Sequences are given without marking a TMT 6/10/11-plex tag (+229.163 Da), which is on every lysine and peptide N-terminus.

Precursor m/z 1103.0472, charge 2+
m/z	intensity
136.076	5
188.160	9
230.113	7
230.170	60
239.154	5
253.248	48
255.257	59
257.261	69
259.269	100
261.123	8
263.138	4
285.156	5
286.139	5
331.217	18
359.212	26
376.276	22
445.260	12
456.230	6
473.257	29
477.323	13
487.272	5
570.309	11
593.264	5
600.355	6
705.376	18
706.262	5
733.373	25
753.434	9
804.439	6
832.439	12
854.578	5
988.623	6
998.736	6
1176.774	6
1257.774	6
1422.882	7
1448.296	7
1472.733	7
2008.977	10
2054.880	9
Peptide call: ENPYVFEDNDFETK [0.99]
Modifications: only the fixed ones; Chemical formula: C94[13C]8H147N19[15N]2O33; Share of listed intensity explained: 39%; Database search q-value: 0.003; Source protein: p54 protein (p54, O49927); Taxon: Pisum sativum; Neutral mass: 2204.080 Da; Specificity: one end was not made by the enzyme
Interpreted peaks: 230.170: cleaved tag | 473.257: b2 | 359.212: b1 | 733.373: b4 | 376.276: y1 | 705.376: a4 | 331.217: a1 | 477.323: y2 | 832.439: b5 | 445.260: a2 | 570.309: b3 | 753.434: y4 | 456.230: b2-NH3 | 136.076: imm Y

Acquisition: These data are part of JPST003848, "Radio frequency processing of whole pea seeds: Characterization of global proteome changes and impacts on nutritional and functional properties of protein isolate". The sample comes from Lathyrus oleraceus subsp. oleraceus. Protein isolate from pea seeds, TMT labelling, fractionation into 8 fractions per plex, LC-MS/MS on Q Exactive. Sample details: material: seed protein isolate. Enzyme: trypsin. Spectrometer: Q Exactive.